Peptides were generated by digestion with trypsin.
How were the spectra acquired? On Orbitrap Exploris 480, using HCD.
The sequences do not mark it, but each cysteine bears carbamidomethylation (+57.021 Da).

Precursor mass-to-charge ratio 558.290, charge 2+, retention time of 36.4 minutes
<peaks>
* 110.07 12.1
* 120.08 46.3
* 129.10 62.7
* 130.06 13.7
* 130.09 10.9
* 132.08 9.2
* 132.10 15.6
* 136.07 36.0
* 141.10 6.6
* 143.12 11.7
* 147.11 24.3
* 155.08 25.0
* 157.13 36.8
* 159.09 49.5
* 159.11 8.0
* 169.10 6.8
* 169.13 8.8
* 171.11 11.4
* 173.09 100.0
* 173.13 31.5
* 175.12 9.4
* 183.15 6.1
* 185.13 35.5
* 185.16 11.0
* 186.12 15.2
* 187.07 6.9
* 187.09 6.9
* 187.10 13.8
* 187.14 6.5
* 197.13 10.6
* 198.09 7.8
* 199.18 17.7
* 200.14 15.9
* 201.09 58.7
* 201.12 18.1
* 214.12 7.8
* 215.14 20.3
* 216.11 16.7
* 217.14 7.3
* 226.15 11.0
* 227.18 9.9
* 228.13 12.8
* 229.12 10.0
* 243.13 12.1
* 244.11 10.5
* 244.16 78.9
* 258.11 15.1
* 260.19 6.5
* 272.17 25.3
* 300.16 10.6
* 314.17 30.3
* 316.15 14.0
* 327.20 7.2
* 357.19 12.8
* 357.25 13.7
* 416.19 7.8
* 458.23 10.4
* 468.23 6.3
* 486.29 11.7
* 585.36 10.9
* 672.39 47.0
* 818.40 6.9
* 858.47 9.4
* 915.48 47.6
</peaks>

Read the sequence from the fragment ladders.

The precursor ion at m/z 558.290 carries charge 2+, so its neutral mass is 1114.565 Da.

y series | from C-terminus | start H2O + H+ (19.018):
y1 147.11: +128.09 = K
y2 244.16: +97.05 = P
y3 357.25: +113.09 = L/I
y4 486.29: +129.04 = E
y5 585.36: +99.07 = V
y6 672.39: +87.03 = S
y7 858.47: +186.08 = W
y8 915.48: +57.01 = G
Last y ion to MH+: 200.09 = a gap that may be A + E (this step gives no order)

We read the b series from the N-terminus, starting from a proton (1.007):
b2 201.09: +200.08 = a gap that may be A + E (this step gives no order)
b3 258.11: +57.02 = G

What the steps support is (200.08 Da)GWSVELPK; they leave the rest open. I and L are not distinguished.

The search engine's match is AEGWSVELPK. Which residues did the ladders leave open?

The gap of 200.08 is AE, calculated 200.080.
Total: 1114.566 Da calculated, 1114.565 Da from the precursor.

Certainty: 99%
Identified fragments: 147.11 is y1 | 244.16 is y2 | 357.25 is y3 | 486.29 is y4 | 585.36 is y5 | 672.39 is y6 | 858.47 is y7 | 915.48 is y8 | 201.09 is b2 | 258.11 is b3 | 129.10 is y1-18 | 130.09 is y1-17 | 226.15 is y2-18 | 173.09 is a2 | 316.15 is internal-SVE | 159.09 is Imm-W